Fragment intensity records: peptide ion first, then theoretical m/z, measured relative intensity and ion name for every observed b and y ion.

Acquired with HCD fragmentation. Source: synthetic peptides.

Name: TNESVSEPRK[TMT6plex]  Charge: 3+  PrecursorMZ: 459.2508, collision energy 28
216.098=20 b2
315.218=25 y3++
345.140=5 b3
376.276=3 y1
379.740=3 y4++
423.256=41 y5++
472.790=45 y6++
516.306=69 y7++
580.827=100 y8++
637.849=19 y9++

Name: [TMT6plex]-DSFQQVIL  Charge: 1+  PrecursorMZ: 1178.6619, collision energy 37
345.197=23 b1
432.229=31 b2
579.298=37 b3
707.356=65 b4
835.415=100 b5
934.483=29 b6
1047.567=5 b7

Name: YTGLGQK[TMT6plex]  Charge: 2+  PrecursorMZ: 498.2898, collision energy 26
265.118=23 b2
322.140=17 b3
337.724=6 y4++
366.234=13 y5++
376.276=33 y1
416.758=19 y6++
435.224=9 b4
492.245=2 b5
504.334=22 y2
561.356=100 y3
620.304=2 b6
674.440=10 y4
731.461=45 y5
832.509=2 y6

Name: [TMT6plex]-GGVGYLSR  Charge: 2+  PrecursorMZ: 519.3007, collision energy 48
175.119=95 y1
262.151=16 y2
287.192=14 b1
344.213=36 b2
375.235=5 y3
443.282=27 b3
500.303=100 b4
538.298=2 y4
595.320=6 y5
663.366=26 b5
694.388=1 y6
751.410=2 y7
776.450=2 b6

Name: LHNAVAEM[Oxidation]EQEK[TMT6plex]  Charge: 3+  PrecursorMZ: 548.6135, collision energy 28
251.150=22 b2
253.163=1 y2++
317.192=10 y3++
365.193=6 b3
368.193=8 b7++
376.276=74 y1
381.713=3 y4++
436.230=15 b4
441.711=21 b8++
455.231=17 y5++
505.318=100 y2
506.232=17 b9++
519.752=4 y6++
535.299=46 b5
555.271=6 y7++
570.261=8 b10++
604.805=1 y8++
606.336=30 b6
633.377=38 y3
634.782=5 b11++
697.345=1 y10++
735.378=32 b7
762.419=19 y4
882.414=13 b8
909.455=1 y5
1011.456=8 b9

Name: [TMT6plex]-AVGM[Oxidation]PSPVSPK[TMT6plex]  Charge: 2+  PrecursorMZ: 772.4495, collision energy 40
301.207=63 b1
376.276=29 y1
378.744=2 y5++
400.276=31 b2
457.297=55 b3
473.328=100 y2
560.361=40 y3
604.333=10 b4
659.429=3 y4
756.482=23 y5
788.417=2 b6
843.514=3 y6
940.567=10 y7

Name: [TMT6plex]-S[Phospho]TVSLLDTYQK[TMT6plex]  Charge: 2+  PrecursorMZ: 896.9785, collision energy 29
376.276=75 y1
397.169=38 b1
498.216=6 b2
504.334=32 y2
597.285=15 b3
667.398=28 y3
768.445=100 y4
883.472=62 y5
910.485=18 b6
996.556=46 y6
1025.512=21 b7
1109.640=24 y7
1196.672=55 y8
1295.741=14 y9
1396.788=23 y10

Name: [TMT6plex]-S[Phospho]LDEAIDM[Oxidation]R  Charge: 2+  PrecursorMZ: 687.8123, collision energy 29
175.119=30 y1
322.154=100 y2
397.169=17 b1
437.181=5 y3
510.253=2 b2
550.265=3 y4
621.302=11 y5
625.280=20 b3
750.345=12 y6
754.322=10 b4
825.359=9 b5
865.372=3 y7
938.443=9 b6
978.456=4 y8
1053.470=41 b7

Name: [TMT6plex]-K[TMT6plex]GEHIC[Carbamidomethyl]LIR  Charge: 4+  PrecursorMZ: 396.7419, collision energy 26
175.119=8 y1
281.163=3 y4++
288.203=5 y2
304.189=12 b4+++
322.728=1 b2++
337.705=13 y5++
341.883=1 b5+++
387.250=37 b3++
395.227=5 b6+++
401.287=19 y3
406.234=2 y6++
432.921=1 b7+++
455.779=100 b4++
512.321=7 b5++
561.318=56 y4
592.337=2 b6++
674.402=10 y5
773.492=2 b3

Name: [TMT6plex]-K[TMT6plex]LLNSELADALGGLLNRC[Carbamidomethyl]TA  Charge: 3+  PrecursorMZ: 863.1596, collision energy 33
350.760=4 b2++
407.302=11 b3++
464.323=7 b4++
507.234=4 y4
507.839=9 b5++
572.361=48 b6++
621.277=8 y5
628.903=53 b7++
664.421=30 b8++
721.935=100 b9++
734.361=10 y6
757.453=73 b10++
813.995=25 b11++
842.506=13 b12++
871.017=14 b13++
904.467=16 y8
927.559=9 b14++
961.488=58 y9
984.101=3 b15++
1074.572=16 y10
1143.714=4 b6
1145.609=18 y11
1199.188=3 b18++
1260.636=14 y12
1331.674=12 y13
1444.758=3 y14

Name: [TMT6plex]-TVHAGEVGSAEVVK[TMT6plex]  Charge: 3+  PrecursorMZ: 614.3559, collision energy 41
284.176=100 b3++
319.695=32 b4++
331.218=24 b1
348.206=74 b5++
376.276=76 y1
412.727=89 b6++
430.286=87 b2
462.261=15 b7++
475.344=69 y2
490.772=14 b8++
534.288=6 b9++
567.345=45 b3
569.806=3 b10++
574.413=31 y3
602.343=2 y10++
634.328=1 b11++
638.382=14 b4
695.404=9 b5
703.455=18 y4
774.492=8 y5
824.446=15 b6
861.524=5 y6
918.546=12 y7
923.515=3 b7
980.536=2 b8
1017.614=1 y8

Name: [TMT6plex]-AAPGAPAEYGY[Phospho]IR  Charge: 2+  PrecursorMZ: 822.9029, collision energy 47
175.119=38 y1
288.203=6 y2
301.207=100 b1
372.244=41 b2
469.297=2 b3
526.319=19 b4
531.233=3 y3
588.254=6 y4
597.356=28 b5
751.317=15 y5
765.446=3 b7
880.360=1 y6
894.488=4 b8
951.397=4 y7
1048.450=6 y8
1273.561=2 y11

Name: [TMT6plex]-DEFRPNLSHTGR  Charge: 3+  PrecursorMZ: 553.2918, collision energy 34
175.119=27 y1
232.140=5 y2
279.143=4 y5++
333.188=7 y3
335.685=4 y6++
345.197=36 b1
389.208=47 b4++
441.233=16 y8++
470.247=16 y4
474.240=61 b2
494.756=5 b6++
551.298=4 b7++
557.279=33 y5
592.818=100 y10++
594.814=14 b8++
621.308=10 b3
657.339=40 y11++
663.344=24 b9++
670.363=12 y6
713.867=7 b10++
742.378=35 b11++
881.459=41 y8

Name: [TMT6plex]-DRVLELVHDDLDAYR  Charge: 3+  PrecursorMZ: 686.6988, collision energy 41
175.119=78 y1
251.153=20 b2++
300.687=4 b3++
338.182=9 y2
345.197=13 b1
357.229=6 b4++
409.219=100 y3
421.750=75 b5++
478.292=33 b6++
501.298=8 b2
502.725=18 y8++
524.246=10 y4
527.827=21 b7++
596.356=7 b8++
637.330=46 y5
653.869=14 b9++
711.383=22 b10++
713.451=5 b4
752.357=37 y6
767.925=3 b11++
842.493=42 b5
867.384=43 y7
955.577=23 b6
1004.443=20 y8
1054.646=9 b7
1103.512=5 y9